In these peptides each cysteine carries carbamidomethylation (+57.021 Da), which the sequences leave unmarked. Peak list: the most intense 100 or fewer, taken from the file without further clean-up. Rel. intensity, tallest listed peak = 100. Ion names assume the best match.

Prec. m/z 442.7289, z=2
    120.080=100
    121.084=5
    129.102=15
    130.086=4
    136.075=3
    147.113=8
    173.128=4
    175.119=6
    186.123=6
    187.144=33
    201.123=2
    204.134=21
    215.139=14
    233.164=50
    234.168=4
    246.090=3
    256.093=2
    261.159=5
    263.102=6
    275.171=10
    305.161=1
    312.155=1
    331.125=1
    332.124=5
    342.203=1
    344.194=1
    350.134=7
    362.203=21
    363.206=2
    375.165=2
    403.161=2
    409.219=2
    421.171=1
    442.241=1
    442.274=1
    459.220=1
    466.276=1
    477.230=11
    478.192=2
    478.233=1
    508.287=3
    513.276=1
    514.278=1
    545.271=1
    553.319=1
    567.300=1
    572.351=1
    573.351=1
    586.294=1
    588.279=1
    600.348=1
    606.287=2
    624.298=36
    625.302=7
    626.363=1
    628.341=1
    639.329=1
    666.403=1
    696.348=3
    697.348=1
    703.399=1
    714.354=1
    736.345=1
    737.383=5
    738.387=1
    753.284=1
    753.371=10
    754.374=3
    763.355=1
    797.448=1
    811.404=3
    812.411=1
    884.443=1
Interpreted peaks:
147.113,y1 +K
204.134,y2 +G
275.171,y3 +A
362.203,y4 +S
477.230,y5 +D
624.298,y6 +F
737.383,y7 +I
261.159,b2 +FI
129.102,y1-H2O
130.086,y1-NH3
186.123,y2-H2O
344.194,y4-H2O
459.220,y5-H2O
606.287,y6-H2O
233.164,a2
263.102,FD internal
331.125,DSAG internal
332.124,FDS-H2O internal
350.134,FDS internal
421.171,FDSA internal
120.080,imm F
121.084,imm F M+1
234.168,a2 M+1
363.206,y4 M+1
478.233,y5 M+1
625.302,y6 M+1
738.387,y7 M+1
First choice: FIFDSAGK, almost certain
Molecular formula: C42H61N9O12
Monoisotopic mass: 883.4440 Da
Error: -0.8 ppm
Share of listed intensity explained: 74%
Bonds covered: 7 of 7
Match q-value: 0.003
Precursor neutral mass: 883.443 Da
Termini: one end was not made by the enzyme

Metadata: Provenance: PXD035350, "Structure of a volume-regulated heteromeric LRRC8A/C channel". Species listed for the study: Homo sapiens and Mus musculus. The sample was digested using trypsin. Measured on Orbitrap Exploris 480.